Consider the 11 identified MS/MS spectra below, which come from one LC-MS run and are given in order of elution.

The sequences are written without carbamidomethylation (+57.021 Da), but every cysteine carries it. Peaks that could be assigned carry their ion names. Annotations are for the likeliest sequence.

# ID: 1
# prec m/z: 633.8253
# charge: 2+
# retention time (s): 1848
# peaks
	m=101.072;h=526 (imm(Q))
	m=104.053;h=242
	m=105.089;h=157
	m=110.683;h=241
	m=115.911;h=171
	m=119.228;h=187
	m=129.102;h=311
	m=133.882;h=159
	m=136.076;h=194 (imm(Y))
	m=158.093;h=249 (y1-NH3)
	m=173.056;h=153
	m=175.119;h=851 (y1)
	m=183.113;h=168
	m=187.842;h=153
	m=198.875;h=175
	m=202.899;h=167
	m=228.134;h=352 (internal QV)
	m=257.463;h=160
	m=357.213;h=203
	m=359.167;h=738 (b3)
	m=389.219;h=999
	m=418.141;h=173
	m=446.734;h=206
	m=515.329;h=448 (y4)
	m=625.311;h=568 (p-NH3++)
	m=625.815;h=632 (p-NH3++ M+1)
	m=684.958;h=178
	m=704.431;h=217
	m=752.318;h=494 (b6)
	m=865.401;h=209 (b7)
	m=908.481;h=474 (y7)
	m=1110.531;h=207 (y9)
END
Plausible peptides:
#1 RSDTYELQVR: firm
Elemental formula: C53H87N17O19
Mass error: -0.3 ppm
Source protein: Dolichyl-diphosphooligosaccharide--protein glycosyltransferase subunit MAGT1 (LOC127375261, A0A8C4HUA2)

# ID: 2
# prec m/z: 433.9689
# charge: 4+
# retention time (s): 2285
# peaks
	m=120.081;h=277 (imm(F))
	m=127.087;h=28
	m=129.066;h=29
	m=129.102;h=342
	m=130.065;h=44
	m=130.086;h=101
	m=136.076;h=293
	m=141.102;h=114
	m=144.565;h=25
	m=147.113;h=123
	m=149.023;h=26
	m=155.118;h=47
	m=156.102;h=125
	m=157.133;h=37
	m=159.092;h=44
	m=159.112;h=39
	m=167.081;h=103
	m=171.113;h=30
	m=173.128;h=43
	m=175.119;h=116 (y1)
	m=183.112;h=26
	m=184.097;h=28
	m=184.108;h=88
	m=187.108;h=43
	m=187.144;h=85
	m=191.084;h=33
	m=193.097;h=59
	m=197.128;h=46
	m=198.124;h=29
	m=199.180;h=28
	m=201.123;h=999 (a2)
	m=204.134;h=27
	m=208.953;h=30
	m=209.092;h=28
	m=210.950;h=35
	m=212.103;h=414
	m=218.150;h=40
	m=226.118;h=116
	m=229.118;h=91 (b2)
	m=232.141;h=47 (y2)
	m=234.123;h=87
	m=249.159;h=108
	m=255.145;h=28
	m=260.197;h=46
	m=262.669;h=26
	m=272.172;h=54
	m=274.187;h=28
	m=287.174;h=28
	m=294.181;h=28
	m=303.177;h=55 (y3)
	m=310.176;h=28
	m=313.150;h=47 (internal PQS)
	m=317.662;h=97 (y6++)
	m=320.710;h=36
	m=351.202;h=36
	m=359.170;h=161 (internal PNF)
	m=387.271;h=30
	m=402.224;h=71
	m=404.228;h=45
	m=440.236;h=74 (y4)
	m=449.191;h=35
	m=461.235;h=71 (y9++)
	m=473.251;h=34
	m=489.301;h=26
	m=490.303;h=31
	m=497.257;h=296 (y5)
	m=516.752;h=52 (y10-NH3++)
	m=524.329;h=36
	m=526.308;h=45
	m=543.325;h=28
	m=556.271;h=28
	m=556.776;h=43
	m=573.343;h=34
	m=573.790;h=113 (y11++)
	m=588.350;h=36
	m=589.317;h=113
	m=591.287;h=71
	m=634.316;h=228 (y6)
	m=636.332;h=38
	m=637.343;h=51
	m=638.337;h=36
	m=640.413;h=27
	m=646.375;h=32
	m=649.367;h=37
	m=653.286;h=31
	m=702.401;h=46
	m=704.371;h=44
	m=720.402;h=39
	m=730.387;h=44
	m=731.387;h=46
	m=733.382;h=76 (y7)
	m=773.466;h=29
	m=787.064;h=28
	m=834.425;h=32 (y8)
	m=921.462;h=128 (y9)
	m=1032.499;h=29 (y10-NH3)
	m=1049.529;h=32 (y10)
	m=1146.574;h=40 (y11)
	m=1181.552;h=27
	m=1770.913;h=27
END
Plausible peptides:
#1 DIPNFPQSTVHGHAGR: firm
Elemental formula: C75H113N25O23
Mass error: +1.4 ppm

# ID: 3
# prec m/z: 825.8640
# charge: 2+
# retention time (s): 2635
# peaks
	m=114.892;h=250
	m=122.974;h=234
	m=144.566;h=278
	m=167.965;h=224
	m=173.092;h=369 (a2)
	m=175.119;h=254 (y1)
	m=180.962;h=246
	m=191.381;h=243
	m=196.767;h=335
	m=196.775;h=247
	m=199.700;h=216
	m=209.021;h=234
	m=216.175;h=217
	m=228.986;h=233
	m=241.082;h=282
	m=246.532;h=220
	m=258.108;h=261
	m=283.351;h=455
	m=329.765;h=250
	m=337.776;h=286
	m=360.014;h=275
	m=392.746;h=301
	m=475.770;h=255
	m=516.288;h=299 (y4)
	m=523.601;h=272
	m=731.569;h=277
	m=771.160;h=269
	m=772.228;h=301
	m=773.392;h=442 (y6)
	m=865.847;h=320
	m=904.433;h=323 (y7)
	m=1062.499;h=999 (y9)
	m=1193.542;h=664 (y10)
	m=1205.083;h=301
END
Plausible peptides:
#1 AEQEMGTMEQNINR: good
Elemental formula: C64H107N21O26S2
Mass error: -0.2 ppm
Source protein: Leucine-rich repeat flightless-interacting protein 2 (lrrfip2, A0A8C4EQE8)

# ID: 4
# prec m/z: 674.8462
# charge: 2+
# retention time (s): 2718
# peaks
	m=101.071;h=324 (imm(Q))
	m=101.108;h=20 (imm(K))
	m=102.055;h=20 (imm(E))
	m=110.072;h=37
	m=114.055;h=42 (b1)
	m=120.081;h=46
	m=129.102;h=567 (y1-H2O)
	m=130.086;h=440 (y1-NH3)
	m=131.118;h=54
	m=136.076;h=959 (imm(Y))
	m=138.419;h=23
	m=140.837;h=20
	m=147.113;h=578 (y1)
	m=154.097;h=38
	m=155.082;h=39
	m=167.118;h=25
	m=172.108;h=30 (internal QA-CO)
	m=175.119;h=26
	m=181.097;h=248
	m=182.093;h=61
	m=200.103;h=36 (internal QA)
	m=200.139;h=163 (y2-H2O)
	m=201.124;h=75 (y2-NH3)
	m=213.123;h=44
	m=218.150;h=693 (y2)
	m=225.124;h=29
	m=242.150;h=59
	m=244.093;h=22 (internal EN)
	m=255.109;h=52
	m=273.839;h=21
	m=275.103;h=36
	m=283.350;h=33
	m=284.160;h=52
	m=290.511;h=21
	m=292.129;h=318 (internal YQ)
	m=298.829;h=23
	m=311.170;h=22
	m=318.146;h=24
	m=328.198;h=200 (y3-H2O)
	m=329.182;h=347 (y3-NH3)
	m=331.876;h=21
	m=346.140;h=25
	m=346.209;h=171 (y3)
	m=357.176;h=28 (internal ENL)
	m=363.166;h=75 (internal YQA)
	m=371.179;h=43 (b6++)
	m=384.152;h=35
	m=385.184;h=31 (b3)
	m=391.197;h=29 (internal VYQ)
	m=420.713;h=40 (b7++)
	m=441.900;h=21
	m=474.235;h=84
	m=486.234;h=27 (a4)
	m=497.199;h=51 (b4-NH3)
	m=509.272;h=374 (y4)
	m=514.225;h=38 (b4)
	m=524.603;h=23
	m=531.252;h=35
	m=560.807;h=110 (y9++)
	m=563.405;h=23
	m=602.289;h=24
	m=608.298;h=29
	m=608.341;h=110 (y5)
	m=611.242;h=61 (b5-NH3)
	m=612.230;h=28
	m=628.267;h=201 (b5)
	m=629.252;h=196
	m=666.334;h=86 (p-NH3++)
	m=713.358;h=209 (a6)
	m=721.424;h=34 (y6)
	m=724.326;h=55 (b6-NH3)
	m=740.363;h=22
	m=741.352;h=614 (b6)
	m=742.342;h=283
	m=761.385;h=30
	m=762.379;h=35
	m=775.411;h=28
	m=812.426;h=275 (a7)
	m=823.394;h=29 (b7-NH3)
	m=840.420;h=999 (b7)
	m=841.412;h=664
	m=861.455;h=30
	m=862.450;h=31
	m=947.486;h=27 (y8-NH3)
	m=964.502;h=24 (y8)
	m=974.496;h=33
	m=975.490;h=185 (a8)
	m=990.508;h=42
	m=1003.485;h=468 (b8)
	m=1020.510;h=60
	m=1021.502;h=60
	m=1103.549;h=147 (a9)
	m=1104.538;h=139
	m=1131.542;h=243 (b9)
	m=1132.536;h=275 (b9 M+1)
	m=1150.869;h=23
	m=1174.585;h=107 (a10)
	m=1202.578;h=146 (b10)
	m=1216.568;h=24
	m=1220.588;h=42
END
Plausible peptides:
#1 (+42.01)-ADRENLVYQAK: firm
Elemental formula: C58H93N17O20
Mass error: -0.3 ppm
Source protein: 14-3-3 protein epsilon (LOC127364314, A0A8C4E4C8)

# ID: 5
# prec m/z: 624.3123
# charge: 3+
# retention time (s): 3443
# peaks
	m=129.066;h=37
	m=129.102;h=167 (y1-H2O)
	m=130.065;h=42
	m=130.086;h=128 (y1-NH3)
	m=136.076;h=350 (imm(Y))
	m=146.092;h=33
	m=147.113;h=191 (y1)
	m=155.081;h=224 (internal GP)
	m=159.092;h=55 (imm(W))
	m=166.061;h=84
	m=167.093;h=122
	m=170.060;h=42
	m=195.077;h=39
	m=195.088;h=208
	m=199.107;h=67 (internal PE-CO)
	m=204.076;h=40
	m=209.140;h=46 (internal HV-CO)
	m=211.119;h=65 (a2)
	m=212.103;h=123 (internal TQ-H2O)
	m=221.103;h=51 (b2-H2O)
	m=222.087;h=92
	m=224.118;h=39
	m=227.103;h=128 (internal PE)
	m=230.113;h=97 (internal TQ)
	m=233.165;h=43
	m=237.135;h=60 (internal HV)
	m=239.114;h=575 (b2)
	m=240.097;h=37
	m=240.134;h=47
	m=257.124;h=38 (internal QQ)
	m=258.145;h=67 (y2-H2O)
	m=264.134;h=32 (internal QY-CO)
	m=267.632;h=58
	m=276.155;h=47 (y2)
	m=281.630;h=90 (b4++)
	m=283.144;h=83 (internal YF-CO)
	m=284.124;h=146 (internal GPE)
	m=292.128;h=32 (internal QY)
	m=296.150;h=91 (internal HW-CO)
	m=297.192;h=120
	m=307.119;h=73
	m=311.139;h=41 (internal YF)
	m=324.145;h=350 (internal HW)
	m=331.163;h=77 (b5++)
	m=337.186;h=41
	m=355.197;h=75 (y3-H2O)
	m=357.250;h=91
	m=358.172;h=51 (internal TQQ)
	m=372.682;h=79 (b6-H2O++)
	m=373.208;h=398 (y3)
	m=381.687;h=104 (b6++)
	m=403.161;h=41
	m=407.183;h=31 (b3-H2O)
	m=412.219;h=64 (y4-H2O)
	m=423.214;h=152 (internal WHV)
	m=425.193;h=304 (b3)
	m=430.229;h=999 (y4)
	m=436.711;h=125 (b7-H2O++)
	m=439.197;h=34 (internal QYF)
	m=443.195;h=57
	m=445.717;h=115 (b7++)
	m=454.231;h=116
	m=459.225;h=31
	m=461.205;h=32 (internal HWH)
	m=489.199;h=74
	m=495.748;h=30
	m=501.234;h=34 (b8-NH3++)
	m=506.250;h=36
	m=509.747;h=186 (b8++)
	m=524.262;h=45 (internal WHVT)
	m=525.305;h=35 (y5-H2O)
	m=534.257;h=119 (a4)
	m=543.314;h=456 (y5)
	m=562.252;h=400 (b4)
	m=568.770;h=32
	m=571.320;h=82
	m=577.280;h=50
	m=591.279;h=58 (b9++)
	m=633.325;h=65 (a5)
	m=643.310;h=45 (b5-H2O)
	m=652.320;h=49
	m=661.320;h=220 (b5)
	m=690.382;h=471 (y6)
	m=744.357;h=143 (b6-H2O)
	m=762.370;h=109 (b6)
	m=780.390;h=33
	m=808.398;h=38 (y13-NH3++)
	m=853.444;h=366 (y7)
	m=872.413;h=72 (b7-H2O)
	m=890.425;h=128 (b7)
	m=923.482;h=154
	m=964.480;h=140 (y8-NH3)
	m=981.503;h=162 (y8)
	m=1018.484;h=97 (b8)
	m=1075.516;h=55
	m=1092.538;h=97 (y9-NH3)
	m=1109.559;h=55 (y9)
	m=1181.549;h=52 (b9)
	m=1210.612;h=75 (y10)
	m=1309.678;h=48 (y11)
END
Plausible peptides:
#1 THWHVTQQYFIGPEK: firm
Elemental formula: C88H123N23O23
Mass error: -0.6 ppm
Source protein: Dimethylglycine dehydrogenase, mitochondrial (dmgdh, A0A8C4DC00)

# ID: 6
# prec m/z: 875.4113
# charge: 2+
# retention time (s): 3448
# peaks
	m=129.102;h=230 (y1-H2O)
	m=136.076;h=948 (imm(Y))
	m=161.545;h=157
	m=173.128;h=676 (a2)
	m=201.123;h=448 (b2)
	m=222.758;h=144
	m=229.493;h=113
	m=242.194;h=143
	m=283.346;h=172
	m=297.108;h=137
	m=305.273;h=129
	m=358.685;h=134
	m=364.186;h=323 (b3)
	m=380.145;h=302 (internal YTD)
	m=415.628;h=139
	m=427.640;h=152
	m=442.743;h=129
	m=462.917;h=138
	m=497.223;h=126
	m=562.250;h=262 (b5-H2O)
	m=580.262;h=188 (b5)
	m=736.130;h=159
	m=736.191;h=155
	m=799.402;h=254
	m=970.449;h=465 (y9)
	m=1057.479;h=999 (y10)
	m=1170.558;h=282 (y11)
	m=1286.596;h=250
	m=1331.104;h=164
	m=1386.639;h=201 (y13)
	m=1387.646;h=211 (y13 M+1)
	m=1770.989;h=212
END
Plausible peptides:
#1 SLYTDISGDTSGDYKK: good
Elemental formula: C75H116N18O30
Mass error: -1.4 ppm
Source protein: Annexin (anxa11a, A0A8C4GN54)

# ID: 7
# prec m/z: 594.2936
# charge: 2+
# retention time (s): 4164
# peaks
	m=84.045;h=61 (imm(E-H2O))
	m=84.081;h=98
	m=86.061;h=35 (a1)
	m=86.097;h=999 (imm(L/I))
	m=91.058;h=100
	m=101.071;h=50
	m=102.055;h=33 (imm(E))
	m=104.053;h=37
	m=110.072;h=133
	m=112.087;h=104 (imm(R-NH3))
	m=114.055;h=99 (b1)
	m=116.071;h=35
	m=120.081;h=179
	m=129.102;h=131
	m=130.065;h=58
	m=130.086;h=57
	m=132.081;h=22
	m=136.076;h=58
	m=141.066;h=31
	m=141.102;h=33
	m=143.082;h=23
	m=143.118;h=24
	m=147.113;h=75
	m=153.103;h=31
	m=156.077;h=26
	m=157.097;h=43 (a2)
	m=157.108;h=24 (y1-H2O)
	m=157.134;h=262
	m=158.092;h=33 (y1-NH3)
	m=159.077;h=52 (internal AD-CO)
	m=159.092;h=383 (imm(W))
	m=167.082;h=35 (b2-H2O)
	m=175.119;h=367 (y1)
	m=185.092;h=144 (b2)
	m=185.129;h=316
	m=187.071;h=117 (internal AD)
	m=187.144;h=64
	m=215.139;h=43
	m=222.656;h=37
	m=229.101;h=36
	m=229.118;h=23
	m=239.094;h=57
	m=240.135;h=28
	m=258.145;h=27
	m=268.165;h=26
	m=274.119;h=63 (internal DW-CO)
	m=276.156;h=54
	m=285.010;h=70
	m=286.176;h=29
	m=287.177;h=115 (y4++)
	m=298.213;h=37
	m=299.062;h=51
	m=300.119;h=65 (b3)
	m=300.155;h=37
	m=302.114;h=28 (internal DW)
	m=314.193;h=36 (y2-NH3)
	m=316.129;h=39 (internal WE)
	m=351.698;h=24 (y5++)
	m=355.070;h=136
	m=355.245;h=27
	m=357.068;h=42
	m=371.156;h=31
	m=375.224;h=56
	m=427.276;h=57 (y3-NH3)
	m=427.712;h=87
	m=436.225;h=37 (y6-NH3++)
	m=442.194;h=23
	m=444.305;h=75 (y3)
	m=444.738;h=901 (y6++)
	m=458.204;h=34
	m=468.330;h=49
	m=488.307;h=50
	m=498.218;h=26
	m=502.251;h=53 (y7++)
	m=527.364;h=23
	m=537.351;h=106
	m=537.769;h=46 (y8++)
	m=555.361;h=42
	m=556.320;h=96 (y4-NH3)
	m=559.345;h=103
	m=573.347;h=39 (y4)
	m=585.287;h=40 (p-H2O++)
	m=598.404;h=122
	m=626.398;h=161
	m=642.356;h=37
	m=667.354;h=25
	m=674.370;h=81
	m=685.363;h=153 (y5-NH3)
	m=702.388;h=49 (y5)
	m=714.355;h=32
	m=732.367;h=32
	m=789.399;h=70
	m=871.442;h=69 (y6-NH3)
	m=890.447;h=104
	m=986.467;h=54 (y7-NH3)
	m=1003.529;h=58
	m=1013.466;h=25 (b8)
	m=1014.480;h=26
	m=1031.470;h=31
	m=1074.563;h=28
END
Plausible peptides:
#1 (+42.01)-AADWEEIRR: firm
Elemental formula: C51H78N16O17
Mass error: -0.4 ppm
Source protein: E3 UFM1-protein ligase 1 (ufl1, A0A8C4GM53)
Likely also present: RVVISAPSADAPMFVM(+15.99)GVNHEK [z=4] - 147.11 y1, 276.16 y2, 355.25 b3, 468.33 b4, 555.36 b5, 626.40 b6

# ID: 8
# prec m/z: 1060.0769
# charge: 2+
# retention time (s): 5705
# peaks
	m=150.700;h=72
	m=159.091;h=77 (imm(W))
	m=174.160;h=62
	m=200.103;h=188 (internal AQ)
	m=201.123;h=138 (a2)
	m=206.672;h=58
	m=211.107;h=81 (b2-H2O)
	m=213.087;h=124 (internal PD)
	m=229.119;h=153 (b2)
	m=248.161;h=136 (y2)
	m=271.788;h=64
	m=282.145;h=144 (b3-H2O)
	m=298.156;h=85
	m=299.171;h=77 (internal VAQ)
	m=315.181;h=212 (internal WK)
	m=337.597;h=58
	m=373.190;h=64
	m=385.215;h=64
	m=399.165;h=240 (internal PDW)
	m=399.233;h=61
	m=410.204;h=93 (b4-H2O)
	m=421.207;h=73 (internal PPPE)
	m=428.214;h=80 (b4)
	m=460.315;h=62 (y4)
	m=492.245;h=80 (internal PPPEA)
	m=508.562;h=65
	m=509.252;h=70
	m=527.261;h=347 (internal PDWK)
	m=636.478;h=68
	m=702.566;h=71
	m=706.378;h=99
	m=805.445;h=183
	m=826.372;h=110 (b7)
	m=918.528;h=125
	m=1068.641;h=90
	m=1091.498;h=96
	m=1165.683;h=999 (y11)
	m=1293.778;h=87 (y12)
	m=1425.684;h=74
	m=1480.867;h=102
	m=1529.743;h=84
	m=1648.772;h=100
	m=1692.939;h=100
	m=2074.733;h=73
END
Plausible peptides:
#1 EVAQPDWKPPPEATLVLTK: good
Elemental formula: C98H155N23O29
Mass error: +1.5 ppm
Source protein: Protein disulfide-isomerase A4 (PDIA4, E6ZII6)

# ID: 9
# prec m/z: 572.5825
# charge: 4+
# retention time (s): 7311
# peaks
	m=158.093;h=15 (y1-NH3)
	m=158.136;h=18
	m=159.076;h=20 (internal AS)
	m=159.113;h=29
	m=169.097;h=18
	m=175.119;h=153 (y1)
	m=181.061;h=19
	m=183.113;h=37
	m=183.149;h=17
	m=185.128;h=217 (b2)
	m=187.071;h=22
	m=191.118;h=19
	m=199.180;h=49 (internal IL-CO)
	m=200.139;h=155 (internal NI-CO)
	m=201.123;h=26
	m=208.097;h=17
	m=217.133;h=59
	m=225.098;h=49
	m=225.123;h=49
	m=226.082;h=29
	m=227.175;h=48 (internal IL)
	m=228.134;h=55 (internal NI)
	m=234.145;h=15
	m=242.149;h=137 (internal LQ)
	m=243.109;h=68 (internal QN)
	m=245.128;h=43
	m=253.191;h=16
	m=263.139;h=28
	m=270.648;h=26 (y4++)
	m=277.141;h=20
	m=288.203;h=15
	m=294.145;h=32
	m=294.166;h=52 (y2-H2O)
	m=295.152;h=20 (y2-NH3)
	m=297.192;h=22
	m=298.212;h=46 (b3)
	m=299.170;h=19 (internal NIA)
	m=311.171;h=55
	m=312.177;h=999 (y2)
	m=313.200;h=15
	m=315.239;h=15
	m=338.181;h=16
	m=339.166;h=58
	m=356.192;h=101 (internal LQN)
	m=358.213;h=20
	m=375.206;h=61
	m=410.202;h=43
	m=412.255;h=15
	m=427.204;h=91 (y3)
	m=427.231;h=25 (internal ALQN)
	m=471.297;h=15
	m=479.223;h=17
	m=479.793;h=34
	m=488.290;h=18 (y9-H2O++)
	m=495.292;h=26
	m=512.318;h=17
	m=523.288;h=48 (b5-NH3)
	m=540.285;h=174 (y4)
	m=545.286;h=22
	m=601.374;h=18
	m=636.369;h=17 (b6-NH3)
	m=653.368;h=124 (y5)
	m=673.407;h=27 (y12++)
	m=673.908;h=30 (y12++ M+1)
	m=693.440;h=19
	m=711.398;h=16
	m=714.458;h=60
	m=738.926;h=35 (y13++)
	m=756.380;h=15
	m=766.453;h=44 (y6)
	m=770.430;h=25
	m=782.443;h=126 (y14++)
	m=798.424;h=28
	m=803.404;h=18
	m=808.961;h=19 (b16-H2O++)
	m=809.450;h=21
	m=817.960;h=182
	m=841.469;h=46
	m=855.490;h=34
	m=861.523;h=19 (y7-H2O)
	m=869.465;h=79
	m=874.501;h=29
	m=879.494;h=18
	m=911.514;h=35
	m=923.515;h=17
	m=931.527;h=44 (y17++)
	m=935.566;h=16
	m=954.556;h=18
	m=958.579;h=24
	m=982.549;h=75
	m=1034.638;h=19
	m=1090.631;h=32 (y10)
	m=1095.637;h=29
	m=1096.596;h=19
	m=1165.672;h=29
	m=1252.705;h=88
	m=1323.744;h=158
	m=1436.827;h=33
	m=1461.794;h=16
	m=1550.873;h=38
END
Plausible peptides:
#1 LALQNIASMVRPGGILIIDHR: firm
Elemental formula: C101H175N31O27S
Mass error: +0.6 ppm
Source protein: Glycine N-methyltransferase (gnmt, A0A8P4JUS2)

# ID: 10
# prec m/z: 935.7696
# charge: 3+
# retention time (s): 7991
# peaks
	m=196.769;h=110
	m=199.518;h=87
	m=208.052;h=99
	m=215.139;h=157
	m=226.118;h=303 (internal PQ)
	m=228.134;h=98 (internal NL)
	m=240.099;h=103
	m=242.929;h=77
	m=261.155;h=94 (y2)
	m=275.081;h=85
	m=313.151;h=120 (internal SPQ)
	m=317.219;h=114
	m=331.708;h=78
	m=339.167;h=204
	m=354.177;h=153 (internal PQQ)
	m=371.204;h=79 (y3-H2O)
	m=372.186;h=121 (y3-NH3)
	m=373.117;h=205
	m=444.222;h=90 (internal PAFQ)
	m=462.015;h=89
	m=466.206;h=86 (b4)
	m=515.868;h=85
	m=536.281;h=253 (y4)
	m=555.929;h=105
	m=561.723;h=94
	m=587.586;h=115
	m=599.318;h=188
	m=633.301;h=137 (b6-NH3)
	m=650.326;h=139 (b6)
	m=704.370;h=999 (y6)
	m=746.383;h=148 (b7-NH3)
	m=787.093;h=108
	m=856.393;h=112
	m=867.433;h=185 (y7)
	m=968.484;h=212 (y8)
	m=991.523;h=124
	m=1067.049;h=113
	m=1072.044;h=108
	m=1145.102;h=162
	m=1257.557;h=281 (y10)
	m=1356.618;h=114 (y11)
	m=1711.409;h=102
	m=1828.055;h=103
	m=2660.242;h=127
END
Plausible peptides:
#1 FFGNLAIMDSPQQVCETYPAFQNK: good
Elemental formula: C126H185N31O38S2
Mass error: -2.4 ppm

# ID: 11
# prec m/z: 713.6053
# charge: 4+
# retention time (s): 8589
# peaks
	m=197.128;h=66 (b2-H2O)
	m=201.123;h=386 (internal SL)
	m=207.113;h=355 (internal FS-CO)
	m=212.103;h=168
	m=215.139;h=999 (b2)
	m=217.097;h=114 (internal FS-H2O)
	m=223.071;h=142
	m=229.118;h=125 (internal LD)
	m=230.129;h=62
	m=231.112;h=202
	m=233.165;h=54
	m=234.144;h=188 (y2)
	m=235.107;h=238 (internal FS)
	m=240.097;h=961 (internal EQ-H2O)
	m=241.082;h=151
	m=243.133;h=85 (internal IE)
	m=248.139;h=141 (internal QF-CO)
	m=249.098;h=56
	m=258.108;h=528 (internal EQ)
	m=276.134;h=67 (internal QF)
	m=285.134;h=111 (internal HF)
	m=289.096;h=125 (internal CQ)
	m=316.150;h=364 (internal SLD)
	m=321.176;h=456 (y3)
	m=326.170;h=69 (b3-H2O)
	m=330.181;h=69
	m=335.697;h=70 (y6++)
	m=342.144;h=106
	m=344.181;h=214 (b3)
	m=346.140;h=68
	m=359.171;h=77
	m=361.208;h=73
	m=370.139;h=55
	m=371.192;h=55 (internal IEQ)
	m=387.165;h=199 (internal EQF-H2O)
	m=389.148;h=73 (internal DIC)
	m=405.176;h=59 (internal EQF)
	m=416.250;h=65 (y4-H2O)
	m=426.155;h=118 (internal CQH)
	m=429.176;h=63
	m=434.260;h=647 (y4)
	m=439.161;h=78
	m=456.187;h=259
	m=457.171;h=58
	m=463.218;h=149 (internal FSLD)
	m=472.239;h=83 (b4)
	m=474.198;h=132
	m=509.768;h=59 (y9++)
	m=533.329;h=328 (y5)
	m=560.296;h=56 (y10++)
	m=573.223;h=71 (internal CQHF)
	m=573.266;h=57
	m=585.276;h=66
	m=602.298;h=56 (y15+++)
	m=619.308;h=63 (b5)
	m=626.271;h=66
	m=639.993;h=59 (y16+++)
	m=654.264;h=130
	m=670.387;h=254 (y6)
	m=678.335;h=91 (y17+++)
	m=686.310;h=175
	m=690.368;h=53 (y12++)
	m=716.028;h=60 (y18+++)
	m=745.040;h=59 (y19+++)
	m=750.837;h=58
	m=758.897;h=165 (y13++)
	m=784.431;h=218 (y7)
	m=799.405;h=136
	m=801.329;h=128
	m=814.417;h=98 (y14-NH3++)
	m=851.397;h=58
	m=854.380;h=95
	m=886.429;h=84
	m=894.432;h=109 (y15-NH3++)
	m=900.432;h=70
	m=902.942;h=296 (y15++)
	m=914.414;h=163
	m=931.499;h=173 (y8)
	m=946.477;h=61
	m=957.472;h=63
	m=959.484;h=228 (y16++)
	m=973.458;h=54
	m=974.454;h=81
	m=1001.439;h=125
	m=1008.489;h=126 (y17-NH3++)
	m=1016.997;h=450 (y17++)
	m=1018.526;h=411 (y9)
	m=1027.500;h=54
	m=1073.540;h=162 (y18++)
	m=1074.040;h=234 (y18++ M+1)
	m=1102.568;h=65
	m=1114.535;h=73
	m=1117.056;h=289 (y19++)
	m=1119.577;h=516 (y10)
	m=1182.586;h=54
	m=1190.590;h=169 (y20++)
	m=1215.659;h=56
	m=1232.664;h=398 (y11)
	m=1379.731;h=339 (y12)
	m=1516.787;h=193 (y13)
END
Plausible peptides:
#1 TIEQFSLDICQHFLTSFNHVLSSK: firm
Elemental formula: C128H195N33O39S
Mass error: -3.1 ppm
Source protein: Uricase (uox, A0A8C4IAE6)

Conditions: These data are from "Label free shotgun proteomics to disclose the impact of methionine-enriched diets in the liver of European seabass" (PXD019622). Source organism: Dicentrarchus labrax. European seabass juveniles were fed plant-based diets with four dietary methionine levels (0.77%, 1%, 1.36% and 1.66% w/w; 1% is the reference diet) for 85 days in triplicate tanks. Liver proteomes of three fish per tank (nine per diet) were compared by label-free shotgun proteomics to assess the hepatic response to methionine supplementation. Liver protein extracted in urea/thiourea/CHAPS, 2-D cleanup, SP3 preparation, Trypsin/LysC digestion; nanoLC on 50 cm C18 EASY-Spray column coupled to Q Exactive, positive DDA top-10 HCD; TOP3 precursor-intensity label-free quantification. Conditions of this sample: material: liver; time: 85 days of feeding. The protein sample was treated with trypsin for digestion. Acquired on Q Exactive.